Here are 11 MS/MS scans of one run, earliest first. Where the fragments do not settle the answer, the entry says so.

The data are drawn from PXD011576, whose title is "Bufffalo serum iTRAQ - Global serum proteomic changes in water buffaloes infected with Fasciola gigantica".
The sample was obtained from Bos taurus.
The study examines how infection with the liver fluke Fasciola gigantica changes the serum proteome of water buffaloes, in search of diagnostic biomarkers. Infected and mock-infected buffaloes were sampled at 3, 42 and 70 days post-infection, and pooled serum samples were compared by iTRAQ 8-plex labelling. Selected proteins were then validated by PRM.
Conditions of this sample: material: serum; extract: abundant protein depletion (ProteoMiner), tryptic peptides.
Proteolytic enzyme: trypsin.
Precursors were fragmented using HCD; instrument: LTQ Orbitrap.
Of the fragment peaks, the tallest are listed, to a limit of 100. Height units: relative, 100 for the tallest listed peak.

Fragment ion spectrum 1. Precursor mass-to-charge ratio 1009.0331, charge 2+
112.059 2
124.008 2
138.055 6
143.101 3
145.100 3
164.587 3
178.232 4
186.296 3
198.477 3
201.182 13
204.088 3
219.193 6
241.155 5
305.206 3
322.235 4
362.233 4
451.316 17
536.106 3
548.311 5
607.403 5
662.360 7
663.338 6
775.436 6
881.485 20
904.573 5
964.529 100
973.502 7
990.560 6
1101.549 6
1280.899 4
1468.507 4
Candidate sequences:
1) [+304.2054]-GWNLM[+15.9949]N[+0.9840]QGTSGVK[+304.2054] (confidence 50%)
2) [+304.2054]-GWNLM[+15.9949]NQ[+0.9840]GTSGVK[+304.2054] (confidence 25%)
3) [+304.2054]-GWNLM[+15.9949]NQGTSGVK[+304.2054] isolated at M+1 (confidence 10%)
4) [+304.2054]-GWN[+0.9840]LM[+15.9949]NQGTSGVK[+304.2054] (confidence 5%)
Identified fragments (best match):
| m/z | ion |
|---|---|
| 362.233 | b1+ |
| 451.316 | y1+ |
| 548.311 | b2+ |
| 607.403 | y3+ |
| 662.360 | b3+ |
| 775.436 | b4+ |
| 973.502 | b6-CH4SO+ |

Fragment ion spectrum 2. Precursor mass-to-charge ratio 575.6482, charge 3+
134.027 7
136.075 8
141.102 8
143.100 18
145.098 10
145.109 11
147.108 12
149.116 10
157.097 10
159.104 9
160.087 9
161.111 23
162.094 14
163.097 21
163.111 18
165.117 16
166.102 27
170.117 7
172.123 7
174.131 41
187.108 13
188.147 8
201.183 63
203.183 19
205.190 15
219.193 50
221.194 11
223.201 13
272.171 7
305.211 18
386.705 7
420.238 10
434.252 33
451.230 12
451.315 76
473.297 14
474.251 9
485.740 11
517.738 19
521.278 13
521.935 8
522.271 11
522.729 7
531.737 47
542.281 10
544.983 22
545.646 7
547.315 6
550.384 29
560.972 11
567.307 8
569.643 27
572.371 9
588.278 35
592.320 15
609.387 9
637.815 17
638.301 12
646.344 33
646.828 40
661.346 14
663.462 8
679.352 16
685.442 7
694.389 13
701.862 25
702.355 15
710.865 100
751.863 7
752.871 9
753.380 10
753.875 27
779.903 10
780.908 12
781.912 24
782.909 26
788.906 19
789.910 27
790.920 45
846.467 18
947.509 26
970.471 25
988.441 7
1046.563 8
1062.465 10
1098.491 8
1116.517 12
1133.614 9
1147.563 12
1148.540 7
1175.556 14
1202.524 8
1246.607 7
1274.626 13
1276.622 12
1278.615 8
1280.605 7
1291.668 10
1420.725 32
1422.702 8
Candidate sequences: none found

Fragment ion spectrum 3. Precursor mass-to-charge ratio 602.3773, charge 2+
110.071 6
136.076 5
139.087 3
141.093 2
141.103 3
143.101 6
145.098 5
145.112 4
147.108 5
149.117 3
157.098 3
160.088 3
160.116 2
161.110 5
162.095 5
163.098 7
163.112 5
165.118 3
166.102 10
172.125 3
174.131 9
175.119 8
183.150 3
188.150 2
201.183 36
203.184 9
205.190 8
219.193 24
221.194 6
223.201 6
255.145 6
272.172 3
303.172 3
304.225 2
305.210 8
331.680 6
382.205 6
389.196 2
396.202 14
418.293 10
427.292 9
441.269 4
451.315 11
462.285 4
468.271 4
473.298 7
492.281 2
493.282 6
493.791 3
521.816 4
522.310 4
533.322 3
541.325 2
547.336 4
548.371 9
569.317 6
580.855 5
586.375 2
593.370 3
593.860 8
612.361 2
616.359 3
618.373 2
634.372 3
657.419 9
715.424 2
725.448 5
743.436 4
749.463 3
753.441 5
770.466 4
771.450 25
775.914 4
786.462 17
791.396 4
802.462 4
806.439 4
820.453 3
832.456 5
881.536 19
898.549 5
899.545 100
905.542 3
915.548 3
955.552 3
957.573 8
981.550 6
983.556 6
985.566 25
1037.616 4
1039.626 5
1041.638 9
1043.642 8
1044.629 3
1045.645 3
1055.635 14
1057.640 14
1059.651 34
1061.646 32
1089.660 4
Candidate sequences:
1) [+304.2054]-LEALQR[+14.0157]R (confidence 35%)
Identified fragments:
| m/z | ion |
|---|---|
| 175.119 | y1+ |
| 305.210 | tag ion |
| 418.293 | b1+ |
| 473.298 | y3+ |
| 547.336 | b2+ |
| 586.375 | y4+ |
| 593.370 | precursor-H2O++ |
| 593.860 | precursor-NH3++ |
| 618.373 | b3+ |
| 657.419 | y5+ |
| 786.462 | y6+ |

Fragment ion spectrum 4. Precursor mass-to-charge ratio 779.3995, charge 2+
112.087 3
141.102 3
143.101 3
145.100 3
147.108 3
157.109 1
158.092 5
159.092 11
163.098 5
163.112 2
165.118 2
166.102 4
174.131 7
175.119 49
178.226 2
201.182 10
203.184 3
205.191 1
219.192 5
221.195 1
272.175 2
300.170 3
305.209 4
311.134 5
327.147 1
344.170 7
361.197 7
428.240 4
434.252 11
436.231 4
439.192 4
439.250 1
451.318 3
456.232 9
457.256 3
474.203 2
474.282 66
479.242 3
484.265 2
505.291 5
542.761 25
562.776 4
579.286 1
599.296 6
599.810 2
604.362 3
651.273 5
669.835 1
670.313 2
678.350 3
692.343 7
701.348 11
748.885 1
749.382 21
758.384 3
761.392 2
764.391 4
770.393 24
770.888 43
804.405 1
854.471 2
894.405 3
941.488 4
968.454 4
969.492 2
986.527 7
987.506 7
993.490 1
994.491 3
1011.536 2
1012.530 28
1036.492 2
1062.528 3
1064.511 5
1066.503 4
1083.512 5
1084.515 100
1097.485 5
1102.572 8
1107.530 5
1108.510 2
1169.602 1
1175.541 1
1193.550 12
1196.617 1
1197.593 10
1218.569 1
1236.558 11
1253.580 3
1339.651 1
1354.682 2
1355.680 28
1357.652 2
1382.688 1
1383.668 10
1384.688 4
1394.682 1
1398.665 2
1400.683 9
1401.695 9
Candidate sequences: unknown

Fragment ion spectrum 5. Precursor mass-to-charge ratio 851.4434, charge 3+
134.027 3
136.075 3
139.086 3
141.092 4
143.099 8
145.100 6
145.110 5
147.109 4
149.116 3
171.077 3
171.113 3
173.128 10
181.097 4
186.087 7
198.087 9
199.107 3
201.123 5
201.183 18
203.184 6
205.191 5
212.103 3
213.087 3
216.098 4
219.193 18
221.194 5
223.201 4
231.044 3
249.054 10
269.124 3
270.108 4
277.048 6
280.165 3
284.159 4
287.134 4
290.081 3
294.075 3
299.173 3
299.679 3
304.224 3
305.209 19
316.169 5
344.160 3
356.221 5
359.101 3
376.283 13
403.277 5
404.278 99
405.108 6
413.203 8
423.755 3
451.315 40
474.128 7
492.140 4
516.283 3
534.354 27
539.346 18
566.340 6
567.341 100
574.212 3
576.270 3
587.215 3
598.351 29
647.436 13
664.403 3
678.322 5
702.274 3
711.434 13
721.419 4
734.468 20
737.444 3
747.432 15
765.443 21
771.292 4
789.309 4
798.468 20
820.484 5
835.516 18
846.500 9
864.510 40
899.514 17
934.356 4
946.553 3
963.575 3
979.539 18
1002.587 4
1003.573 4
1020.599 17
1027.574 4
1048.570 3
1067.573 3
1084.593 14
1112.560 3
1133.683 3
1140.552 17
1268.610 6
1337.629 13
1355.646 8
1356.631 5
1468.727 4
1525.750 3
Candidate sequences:
1) [+304.2054]-VYPTVN[+0.9840]C[+58.0055]QSLGQTSLM[+15.9949]K[+304.2054] (confidence 90%)
Identified fragments:
| m/z | ion |
|---|---|
| 136.075 | imm. Y |
| 171.113 | int. LG |
| 173.128 | int. TV-CO |
| 181.097 | int. PT-H2O |
| 186.087 | int. GQ |
| 198.087 | int. QS-H2O |
| 199.107 | int. PT |
| 201.123 | int. TV |
| 216.098 | int. QS |
| 249.054 | int. N[+0.9840]C[+58.0055]-CO |
| 269.124 | int. GQT-H2O |
| 277.048 | int. N[+0.9840]C[+58.0055] |
| 287.134 | int. GQT |
| 290.081 | int. C[+58.0055]Q |
| 299.173 | int. LGQ |
| 299.679 | y2++ |
| 305.209 | tag ion |
| 356.221 | y3++ |
| 376.283 | a1+ |
| 404.278 | b1+ |
| 405.108 | int. N[+0.9840]C[+58.0055]Q |
| 413.203 | int. PTVN[+0.9840] |
| 451.315 | y1+ |
| 492.140 | int. N[+0.9840]C[+58.0055]QS |
| 534.354 | y2-CH4SO+ |
| 539.346 | a2+ |
| 567.341 | b2+ |
| 574.212 | int. PTVN[+0.9840]C[+58.0055] |
| 598.351 | y2+ |
| 647.436 | y3-CH4SO+ |
| 664.403 | b3+ |
| 702.274 | int. PTVN[+0.9840]C[+58.0055]Q |
| 711.434 | y3+ |
| 734.468 | y4-CH4SO+ |
| 737.444 | a4+ |
| 747.432 | b4-H2O+ |
| 765.443 | b4+ |
| 798.468 | y4+ |
| 835.516 | y5-CH4SO+ |
| 846.500 | b5-H2O+ |
| 864.510 | b5+ |
| 899.514 | y5+ |
| 963.575 | y6-CH4SO+ |
| 979.539 | b6+ |
| 1020.599 | y7-CH4SO+ |
| 1027.574 | y6+ |
| 1067.573 | y7-NH3+ |
| 1084.593 | y7+ |
| 1112.560 | a7+ |
| 1133.683 | y8-CH4SO+ |
| 1140.552 | b7+ |
| 1268.610 | b8+ |
| 1337.629 | b9-H2O+ |
| 1355.646 | b9+ |
| 1468.727 | b10+ |
| 1525.750 | b11+ |

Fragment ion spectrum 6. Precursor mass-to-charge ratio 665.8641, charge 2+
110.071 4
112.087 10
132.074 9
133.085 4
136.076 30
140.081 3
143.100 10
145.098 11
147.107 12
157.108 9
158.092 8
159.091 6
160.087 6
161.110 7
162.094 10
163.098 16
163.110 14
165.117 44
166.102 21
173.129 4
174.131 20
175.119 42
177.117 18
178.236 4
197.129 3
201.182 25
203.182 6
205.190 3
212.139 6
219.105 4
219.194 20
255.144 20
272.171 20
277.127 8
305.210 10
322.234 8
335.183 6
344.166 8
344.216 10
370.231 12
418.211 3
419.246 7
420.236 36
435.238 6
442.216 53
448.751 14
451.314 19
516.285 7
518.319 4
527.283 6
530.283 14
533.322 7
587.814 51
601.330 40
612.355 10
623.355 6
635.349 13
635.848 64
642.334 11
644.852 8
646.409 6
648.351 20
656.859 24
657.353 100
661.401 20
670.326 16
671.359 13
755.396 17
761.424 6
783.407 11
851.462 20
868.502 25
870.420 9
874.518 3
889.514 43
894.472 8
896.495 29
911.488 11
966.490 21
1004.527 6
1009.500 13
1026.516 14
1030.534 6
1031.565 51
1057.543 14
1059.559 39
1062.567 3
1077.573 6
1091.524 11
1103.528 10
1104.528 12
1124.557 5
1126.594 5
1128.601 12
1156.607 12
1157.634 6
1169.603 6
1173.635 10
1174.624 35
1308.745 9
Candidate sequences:
1) [+304.2054]-DVELLYPR and a sodium ion in place of a proton (+21.982 Da), position not fixed by the fragments (confidence 90%)
Identified fragments:
| m/z | ion |
|---|---|
| 112.087 | imm. R-NH3 |
| 136.076 | imm. Y |
| 157.108 | y1-H2O+ |
| 158.092 | y1-NH3+ |
| 175.119 | y1+ |
| 255.144 | y2-NH3+ |
| 272.171 | y2+ |
| 305.210 | tag ion |
| 418.211 | y3-NH3+ |
| 420.236 | b1+ |
| 435.238 | y3+ |
| 642.334 | a3+ |
| 656.859 | precursor-H2O++ |
| 657.353 | precursor-NH3++ |
| 661.401 | y5+ |
| 670.326 | b3+ |
| 783.407 | b4+ |
| 868.502 | a5+ |
| 894.472 | y7-NH3+ |
| 896.495 | b5+ |
| 911.488 | y7+ |
| 1031.565 | a6+ |
| 1059.559 | b6+ |
| 1156.607 | b7+ |

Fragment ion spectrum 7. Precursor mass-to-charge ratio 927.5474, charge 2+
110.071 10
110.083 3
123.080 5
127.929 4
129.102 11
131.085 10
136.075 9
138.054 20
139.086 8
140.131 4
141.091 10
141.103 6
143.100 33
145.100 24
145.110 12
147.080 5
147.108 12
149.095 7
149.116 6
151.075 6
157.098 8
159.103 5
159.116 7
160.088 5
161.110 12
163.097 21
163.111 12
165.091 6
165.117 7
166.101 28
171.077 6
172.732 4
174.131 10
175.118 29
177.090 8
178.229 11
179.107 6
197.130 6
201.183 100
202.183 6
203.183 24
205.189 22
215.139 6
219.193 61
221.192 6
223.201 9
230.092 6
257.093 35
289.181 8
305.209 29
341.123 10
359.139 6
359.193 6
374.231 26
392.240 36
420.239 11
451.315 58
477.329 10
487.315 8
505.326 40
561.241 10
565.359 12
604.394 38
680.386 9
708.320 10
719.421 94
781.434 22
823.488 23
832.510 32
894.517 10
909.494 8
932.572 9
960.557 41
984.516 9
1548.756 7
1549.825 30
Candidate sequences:
1) [+304.2054]-SLVDLQLTN[+0.9840]NK[+304.2054] (confidence 70%)
2) [+304.2054]-SLVDLQLTNN[+0.9840]K[+304.2054] (confidence 20%)
Identified fragments (best match):
| m/z | ion |
|---|---|
| 305.209 | tag ion |
| 392.240 | b1+ |
| 451.315 | y1+ |
| 477.329 | a2+ |
| 487.315 | b2-H2O+ |
| 505.326 | b2+ |
| 565.359 | y2+ |
| 604.394 | b3+ |
| 680.386 | y3+ |
| 719.421 | b4+ |
| 781.434 | y4+ |
| 832.510 | b5+ |
| 894.517 | y5+ |
| 932.572 | a6+ |
| 960.557 | b6+ |

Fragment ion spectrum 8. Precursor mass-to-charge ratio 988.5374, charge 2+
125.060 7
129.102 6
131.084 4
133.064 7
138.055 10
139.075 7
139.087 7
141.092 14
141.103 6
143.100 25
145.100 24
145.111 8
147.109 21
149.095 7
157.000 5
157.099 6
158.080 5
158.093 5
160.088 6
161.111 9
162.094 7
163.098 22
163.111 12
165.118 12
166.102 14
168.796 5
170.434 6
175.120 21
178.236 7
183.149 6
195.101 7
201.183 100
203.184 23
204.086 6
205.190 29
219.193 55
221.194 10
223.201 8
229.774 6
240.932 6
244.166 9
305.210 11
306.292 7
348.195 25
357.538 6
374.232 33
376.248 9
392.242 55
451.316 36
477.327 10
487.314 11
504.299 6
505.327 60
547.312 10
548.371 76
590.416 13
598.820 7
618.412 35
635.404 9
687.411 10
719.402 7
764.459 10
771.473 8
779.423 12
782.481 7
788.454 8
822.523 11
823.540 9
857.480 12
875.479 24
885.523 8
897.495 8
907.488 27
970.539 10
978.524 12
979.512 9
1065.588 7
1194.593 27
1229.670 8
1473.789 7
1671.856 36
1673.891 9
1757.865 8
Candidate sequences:
1) [+304.2054]-SLIC[+58.0055]QATDFSPK[+304.2054] (confidence 90%)
Identified fragments:
| m/z | ion |
|---|---|
| 305.210 | tag ion |
| 392.242 | b1+ |
| 451.316 | y1+ |
| 477.327 | a2+ |
| 487.314 | b2-H2O+ |
| 505.327 | b2+ |
| 548.371 | y2+ |
| 590.416 | a3+ |
| 618.412 | b3+ |
| 635.404 | y3+ |
| 764.459 | y4-H2O+ |
| 779.423 | b4+ |
| 782.481 | y4+ |
| 897.495 | y5+ |
| 907.488 | b5+ |
| 978.524 | b6+ |
| 979.512 | precursor-H2O++ |
| 1194.593 | b8+ |

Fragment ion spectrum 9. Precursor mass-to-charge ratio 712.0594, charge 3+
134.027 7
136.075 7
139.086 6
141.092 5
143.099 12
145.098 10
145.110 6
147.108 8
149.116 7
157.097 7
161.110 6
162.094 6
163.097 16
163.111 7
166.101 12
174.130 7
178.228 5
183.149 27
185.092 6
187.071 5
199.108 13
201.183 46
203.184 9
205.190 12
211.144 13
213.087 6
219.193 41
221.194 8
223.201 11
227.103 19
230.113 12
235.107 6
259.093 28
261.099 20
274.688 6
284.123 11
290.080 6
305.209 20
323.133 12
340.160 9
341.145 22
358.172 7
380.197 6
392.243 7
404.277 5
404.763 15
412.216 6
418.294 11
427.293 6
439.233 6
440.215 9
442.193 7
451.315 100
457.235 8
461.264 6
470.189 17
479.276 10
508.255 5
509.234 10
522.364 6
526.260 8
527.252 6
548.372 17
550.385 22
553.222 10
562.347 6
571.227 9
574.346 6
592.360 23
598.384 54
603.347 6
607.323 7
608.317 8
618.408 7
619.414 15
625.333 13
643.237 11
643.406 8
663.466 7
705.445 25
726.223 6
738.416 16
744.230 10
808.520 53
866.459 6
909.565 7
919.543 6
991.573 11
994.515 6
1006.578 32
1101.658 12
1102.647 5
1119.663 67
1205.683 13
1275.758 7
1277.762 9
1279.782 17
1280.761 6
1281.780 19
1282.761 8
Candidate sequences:
1) QTQVSVLPEGGETPLFK[+304.2054] (confidence 90%)
Identified fragments:
| m/z | ion |
|---|---|
| 213.087 | b2-NH3+ |
| 230.113 | b2+ |
| 284.123 | int. PEG |
| 305.209 | tag ion |
| 340.160 | b3-H2O+ |
| 341.145 | b3-NH3+ |
| 358.172 | b3+ |
| 404.763 | y4++ |
| 439.233 | b4-H2O+ |
| 440.215 | b4-NH3+ |
| 451.315 | y1+ |
| 457.235 | b4+ |
| 470.189 | int. PEGGE |
| 526.260 | b5-H2O+ |
| 598.384 | y2+ |
| 625.333 | b6-H2O+ |
| 738.416 | b7-H2O+ |
| 808.520 | y4+ |
| 909.565 | y5+ |

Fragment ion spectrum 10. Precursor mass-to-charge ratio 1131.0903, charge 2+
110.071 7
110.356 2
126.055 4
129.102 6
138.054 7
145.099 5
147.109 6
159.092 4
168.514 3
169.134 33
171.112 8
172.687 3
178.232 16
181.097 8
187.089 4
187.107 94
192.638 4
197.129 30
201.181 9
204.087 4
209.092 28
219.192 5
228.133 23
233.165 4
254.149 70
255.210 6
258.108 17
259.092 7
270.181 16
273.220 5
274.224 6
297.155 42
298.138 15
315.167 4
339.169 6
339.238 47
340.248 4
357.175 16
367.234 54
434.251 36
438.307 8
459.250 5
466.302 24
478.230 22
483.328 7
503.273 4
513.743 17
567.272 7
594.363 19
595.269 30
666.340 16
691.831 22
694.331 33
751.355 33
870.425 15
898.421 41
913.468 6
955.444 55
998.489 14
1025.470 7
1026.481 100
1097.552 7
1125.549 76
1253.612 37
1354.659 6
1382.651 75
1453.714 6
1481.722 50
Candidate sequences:
1) [+304.2054]-EC[+58.0055]VGFGAVQEVPVGLVQPA (confidence 90%)
Identified fragments:
| m/z | ion |
|---|---|
| 169.134 | int. VP-CO |
| 171.112 | int. AV |
| 187.107 | y2+ |
| 197.129 | int. VP |
| 228.133 | int. VQ |
| 254.149 | int. PVG |
| 258.108 | int. QE |
| 270.181 | int. VGL |
| 297.155 | y3-H2O+ |
| 298.138 | y3-NH3+ |
| 315.167 | y3+ |
| 357.175 | int. VQE |
| 367.234 | int. PVGL |
| 434.251 | b1+ |
| 466.302 | int. PVGLV |
| 567.272 | a2+ |
| 595.269 | b2+ |
| 666.340 | a3+ |
| 694.331 | b3+ |
| 751.355 | b4+ |
| 870.425 | a5+ |
| 898.421 | b5+ |
| 955.444 | b6+ |
| 998.489 | a7+ |
| 1026.481 | b7+ |
| 1097.552 | a8+ |
| 1125.549 | b8+ |
| 1253.612 | b9+ |
| 1354.659 | a10+ |
| 1382.651 | b10+ |
| 1453.714 | a11+ |
| 1481.722 | b11+ |

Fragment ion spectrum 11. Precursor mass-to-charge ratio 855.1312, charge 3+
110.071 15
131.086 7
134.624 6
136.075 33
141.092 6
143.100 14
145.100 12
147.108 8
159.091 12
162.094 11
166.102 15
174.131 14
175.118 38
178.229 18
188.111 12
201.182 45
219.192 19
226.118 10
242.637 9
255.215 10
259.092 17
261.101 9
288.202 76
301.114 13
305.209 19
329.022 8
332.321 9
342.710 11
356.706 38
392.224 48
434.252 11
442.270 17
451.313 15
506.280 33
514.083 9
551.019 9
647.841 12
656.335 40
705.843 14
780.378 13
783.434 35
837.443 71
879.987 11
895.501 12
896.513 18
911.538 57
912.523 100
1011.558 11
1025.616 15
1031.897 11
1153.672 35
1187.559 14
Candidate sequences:
1) [+304.2054]-HGGGVALDGQDVQIPLLQ[+0.9840]GDLR (confidence 80%)
2) [+304.2054]-HGGGVALDGQDVQIPLLQGDLR isolated at M+1 (confidence 5%)
Identified fragments (best match):
| m/z | ion |
|---|---|
| 110.071 | imm. H |
| 175.118 | y1+ |
| 288.202 | y2+ |
| 301.114 | int. DGQ |
| 356.706 | b5++ |
| 392.224 | b6++ |
| 442.270 | b1+ |
| 506.280 | b8++ |
| 656.335 | b11++ |
| 783.434 | b6+ |
| 895.501 | y8-NH3+ |
| 896.513 | b7+ |
| 912.523 | y8+ |
| 1011.558 | b8+ |
| 1025.616 | y9+ |
| 1153.672 | y10+ |